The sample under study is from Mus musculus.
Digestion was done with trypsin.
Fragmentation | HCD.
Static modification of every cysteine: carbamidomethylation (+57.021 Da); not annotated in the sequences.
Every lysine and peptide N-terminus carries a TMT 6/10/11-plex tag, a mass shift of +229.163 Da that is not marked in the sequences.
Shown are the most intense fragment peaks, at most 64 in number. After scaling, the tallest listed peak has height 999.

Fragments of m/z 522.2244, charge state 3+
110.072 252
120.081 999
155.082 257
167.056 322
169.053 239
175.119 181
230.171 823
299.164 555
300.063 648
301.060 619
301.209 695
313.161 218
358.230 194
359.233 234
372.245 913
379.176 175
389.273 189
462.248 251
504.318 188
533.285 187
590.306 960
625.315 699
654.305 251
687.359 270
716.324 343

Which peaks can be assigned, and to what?
120.081: imm(F)
590.306: y6-64
372.245: b2
230.171: whole tag
301.209: b1
716.324: b5-98
687.359: y7-64
462.248: y4-64
654.305: y6
533.285: y5-64
175.119: y1
379.176: y3

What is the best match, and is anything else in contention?
AACS[Phospho]DPGAFM[Oxidation]GR
ID confidence: almost certain
Competing matches: none close

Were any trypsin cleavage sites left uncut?
Missed sites: 0.

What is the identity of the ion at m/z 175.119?
mz=175.119; ion=y1; description=the last residue (R), charge 1+

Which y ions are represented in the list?
y1, y3 and y6.

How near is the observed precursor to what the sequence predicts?
With a calculated m/z of 522.2211, the error comes to +6.4 ppm.